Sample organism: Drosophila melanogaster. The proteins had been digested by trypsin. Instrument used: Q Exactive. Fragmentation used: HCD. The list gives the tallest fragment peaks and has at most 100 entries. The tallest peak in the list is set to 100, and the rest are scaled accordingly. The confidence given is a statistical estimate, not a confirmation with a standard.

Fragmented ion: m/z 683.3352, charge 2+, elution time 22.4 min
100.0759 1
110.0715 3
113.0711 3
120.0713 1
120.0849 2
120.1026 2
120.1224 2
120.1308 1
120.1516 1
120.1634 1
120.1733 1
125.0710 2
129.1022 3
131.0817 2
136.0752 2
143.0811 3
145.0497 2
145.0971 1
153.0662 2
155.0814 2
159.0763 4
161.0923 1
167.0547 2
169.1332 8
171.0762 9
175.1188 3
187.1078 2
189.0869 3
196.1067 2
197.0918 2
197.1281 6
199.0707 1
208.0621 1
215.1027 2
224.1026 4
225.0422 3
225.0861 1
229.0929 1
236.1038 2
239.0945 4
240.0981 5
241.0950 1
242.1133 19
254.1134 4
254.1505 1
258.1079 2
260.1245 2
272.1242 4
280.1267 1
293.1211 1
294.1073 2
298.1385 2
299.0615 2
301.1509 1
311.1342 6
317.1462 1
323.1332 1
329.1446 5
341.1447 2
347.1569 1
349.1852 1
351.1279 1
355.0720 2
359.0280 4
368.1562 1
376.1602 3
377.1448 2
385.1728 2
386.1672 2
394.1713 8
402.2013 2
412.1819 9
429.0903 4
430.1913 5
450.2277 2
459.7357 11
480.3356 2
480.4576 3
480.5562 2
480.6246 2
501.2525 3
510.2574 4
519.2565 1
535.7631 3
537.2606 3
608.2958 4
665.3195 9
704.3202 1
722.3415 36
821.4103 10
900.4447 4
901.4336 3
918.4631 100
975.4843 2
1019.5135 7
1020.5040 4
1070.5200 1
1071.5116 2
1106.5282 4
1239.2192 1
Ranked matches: {"ASTSTPVGGASTSSR": "very strong"}
Chemical formula: C53H92N18O24; Bonds covered: 12 of 14; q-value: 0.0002; Protein match: Lamin-C (LamC, Q03427); Observed mass: 1364.656 Da; Order not shown by the fragments: A1-S2
Explained peaks:
y10 918.4631
y8 722.3415
b3-H2O 242.1133
y10²⁺ 459.7357
y9 821.4103
y7 665.3195
ST-H2O internal 171.0762
PV-CO internal 169.1332
y11 1019.5135
PV internal 197.1281
b4-H2O 329.1446
b5-H2O 430.1913
y10-H2O 900.4447
y12 1106.5282
y6 608.2958
b2 159.0763
y11²⁺ 510.2574
y5 537.2606
y10-NH3 901.4336
y11-H2O²⁺ 501.2525
y1 175.1188
ST internal 189.0869
b3 260.1245
a2 131.0817
y4 450.2277
y9-H2O²⁺ 402.2013
ST-CO internal 161.0923
PVG internal 254.1505
y3 349.1852
GAST internal 317.1462
y8-H2O 704.3202
y5-H2O 519.2565
b4 347.1569